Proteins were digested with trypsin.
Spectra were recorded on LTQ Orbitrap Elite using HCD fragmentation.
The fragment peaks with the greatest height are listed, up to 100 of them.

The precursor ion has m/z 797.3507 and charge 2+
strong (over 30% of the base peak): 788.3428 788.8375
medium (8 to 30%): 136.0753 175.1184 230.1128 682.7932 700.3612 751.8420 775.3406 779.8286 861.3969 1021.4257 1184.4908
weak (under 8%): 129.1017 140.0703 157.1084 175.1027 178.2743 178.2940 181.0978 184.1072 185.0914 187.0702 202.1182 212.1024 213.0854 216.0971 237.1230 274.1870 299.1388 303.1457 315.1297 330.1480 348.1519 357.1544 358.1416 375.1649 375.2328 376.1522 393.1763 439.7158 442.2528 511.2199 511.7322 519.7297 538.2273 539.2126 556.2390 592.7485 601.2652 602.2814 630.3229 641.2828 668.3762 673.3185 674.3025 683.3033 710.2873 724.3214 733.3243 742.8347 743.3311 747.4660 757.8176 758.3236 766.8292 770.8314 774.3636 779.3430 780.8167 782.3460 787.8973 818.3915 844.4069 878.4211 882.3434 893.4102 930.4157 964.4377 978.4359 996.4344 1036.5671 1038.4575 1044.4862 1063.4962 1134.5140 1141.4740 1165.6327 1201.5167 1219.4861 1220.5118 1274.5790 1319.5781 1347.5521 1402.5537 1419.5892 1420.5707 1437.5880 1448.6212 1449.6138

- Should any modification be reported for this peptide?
  Yes. To be listed: carbamidomethylation on C5 and carbamidomethylation on C9.

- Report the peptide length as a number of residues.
  12 residues long.

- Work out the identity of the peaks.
  788.8375 precursor-NH3²⁺, 788.3428 precursor-H2O²⁺, 175.1184 y1, 136.0753 imm(Y), 1021.4257 y8-NH3, 861.3969 y7-NH3, 230.1128 b2, 1184.4908 y9-NH3, 682.7932 y10²⁺, 1347.5521 y10-NH3, 212.1024 b2-H2O, 774.3636 y6-NH3, 375.1649 b3-H2O, 393.1763 b3, 673.3185 y5-NH3, 602.2814 y4-NH3, 733.3243 y11²⁺, 539.2126 b4-NH3, 601.2652 y9²⁺, 442.2528 y3-NH3, 376.1522 b3-NH3, 511.2199 y8-NH3²⁺, 202.1182 a2, 213.0854 b2-NH3, 556.2390 b4, 1038.4575 y8, 1201.5167 y9, 439.7158 y7²⁺, 538.2273 b4-H2O, 878.4211 y7, 592.7485 y9-NH3²⁺, 710.2873 b11²⁺, 519.7297 y8²⁺, 1402.5537 b11-NH3, 157.1084 y1-H2O

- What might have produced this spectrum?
  QTYYC(cam)STAC(cam)QRR, probability 99%

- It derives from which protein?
  Tudor domain-containing protein 1 (Tdrd1, Q99MV1), residues 179 to 190.

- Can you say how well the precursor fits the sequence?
  A theoretical m/z of 797.3485 puts the error at +2.8 ppm.

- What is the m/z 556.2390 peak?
  At m/z 556.2390 the ion is b4, which denotes the first 4 residues (QTYY), charge 1+.

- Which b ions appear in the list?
  b2, b3, b4 and b11.